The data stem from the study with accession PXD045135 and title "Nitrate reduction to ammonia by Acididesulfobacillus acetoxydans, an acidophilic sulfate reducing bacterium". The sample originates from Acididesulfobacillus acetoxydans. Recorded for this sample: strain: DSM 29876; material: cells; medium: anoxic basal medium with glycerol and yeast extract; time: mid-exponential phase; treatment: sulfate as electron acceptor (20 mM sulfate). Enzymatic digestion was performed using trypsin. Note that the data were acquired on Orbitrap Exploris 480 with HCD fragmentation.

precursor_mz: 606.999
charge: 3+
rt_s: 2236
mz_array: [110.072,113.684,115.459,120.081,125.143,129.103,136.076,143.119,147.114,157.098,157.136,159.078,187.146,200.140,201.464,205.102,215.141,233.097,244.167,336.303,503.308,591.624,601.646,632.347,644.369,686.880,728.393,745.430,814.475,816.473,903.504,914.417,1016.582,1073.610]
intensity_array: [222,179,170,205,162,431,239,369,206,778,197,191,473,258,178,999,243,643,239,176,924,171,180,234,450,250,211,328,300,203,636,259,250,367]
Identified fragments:
  147.114 y1 +K
  503.308 y4 +PKM
  632.347 y5 +E
  745.430 y6 +L
  816.473 y7 +A
  903.504 y8 +S
  1016.582 y9 +L
  1073.610 y10 +G
  686.880 y13++ +ADL
  233.097 b2 +TM
  129.103 y1-H2O
  205.102 a2
  159.078 int. SA
  187.146 int. TL-CO
  215.141 int. TL
Suggested sequence: TMTLADLGLSALEPKMK
Match probability: 0.99
PTMs: none; Theoretical neutral mass: 1817.9631 Da; Matched intensity: 56%; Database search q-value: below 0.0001; Species: Acididesulfobacillus acetoxydans; Measured neutral mass: 1817.975 Da